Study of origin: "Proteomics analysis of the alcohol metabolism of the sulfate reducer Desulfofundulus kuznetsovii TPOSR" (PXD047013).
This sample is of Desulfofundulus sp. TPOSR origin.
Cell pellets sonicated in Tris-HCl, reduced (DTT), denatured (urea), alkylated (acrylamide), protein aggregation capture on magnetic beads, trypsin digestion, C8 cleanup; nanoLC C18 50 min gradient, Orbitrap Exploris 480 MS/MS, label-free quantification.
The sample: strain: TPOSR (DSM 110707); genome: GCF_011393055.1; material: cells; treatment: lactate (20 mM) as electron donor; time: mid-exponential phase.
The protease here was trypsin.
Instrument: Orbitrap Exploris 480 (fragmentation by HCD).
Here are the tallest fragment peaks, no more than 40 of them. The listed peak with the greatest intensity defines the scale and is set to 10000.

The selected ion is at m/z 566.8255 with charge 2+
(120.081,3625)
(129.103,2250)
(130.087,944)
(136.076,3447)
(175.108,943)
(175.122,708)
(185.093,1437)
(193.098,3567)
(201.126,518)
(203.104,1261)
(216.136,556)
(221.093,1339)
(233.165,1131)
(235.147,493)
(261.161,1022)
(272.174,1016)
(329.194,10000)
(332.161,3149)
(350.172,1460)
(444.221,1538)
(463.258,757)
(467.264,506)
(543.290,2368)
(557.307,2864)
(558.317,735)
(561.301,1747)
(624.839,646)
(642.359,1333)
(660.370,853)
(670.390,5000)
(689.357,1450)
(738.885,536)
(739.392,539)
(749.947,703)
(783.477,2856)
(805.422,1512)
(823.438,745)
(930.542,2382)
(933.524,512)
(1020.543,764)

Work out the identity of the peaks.
| m/z | ion |
|---|---|
| 175.122 | y1 |
| 329.194 | y3 |
| 444.221 | y4 |
| 557.307 | y5 |
| 670.390 | y6 |
| 783.477 | y7 |
| 930.542 | y8 |
| 203.104 | b2 |
| 350.172 | b3 |
| 463.258 | b4 |
| 185.093 | b2-H2O |
| 332.161 | b3-H2O |
| 175.108 | a2 |
| 558.317 | prec-NH3++ |
| 233.165 | int FL-CO |
| 261.161 | int FL |
| 120.081 | imm F |

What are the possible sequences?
{"TTFLLIDPGR": "99%"}

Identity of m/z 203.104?
What appears at m/z 203.104 is b2, namely the first 2 residues (TT), charge 1+.

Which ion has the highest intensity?
You are looking at y3 at m/z 329.194, which corresponds to the last 3 residues (PGR), charge 1+.

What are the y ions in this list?
y1, y3, y4, y5, y6, y7 and y8.

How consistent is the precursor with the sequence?
Theoretical m/z 566.8217; mass error +6.7 ppm.